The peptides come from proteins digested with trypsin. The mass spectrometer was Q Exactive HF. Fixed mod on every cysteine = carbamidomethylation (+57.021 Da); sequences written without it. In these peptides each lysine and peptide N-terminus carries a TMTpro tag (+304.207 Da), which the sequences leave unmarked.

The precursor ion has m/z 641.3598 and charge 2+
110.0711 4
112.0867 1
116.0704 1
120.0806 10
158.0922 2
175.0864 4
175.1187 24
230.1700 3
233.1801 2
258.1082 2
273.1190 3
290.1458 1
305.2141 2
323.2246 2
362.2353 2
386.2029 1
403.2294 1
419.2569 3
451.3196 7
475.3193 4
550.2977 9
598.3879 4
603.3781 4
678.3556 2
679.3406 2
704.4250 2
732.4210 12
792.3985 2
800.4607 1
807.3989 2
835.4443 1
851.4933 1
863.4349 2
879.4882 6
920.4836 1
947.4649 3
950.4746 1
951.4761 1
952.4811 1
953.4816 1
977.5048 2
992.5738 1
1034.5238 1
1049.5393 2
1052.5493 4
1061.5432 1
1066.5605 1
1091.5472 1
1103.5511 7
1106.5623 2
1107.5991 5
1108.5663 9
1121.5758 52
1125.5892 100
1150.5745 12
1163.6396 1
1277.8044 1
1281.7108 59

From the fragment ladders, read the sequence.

For the precursor at m/z 641.3598 in charge state 2+, the neutral mass is 1280.705 Da.

y ladder (C-terminus first), start = water + proton (19.018):
y1 175.1187: +156.1009 = R
y2 290.1458: +115.0271 = D
y3 403.2294: +113.0836 = L/I
y4 550.2977: +147.0683 = F
y5 679.3406: +129.0429 = E
y6 807.3989: +128.0583 = Q
y7 920.4836: +113.0847 = L/I
How far from the last y ion to MH+? 361.23 = G with the terminal +304.21

In the b series, reading runs from the N-terminus and begins at a proton (1.007):
b1 362.2353: +361.2280 = G with the terminal +304.21
b2 475.3193: +113.0840 = L/I
b3 603.3781: +128.0588 = Q
b4 732.4210: +129.0429 = E
b5 879.4882: +147.0672 = F
b6 992.5738: +113.0856 = L/I
b7 1107.5991: +115.0253 = D
Going from the last b ion to the whole peptide (MH+ minus water): 156.10 = R

With a calculated mass of 1280.705 Da, GLQEFLDR is the matched peptide. The steps do not tell L from I, so the letters chosen there are not shown by the ladders.

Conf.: 0.99
Peaks accounted for:
- y1, 175.1187
- y2, 290.1458
- y3, 403.2294
- y4, 550.2977
- y5, 679.3406
- y6, 807.3989
- y7, 920.4836
- b1, 362.2353
- b2, 475.3193
- b3, 603.3781
- b4, 732.4210
- b5, 879.4882
- b6, 992.5738
- b7, 1107.5991
- y1-NH3, 158.0922
- y2-NH3, 273.1190
- y3-NH3, 386.2029
- a4, 704.4250
- a5, 851.4933
- precursor, 1281.7108
- Imm-R-NH3, 112.0867
- Imm-F, 120.0806
- intact tag, 305.2141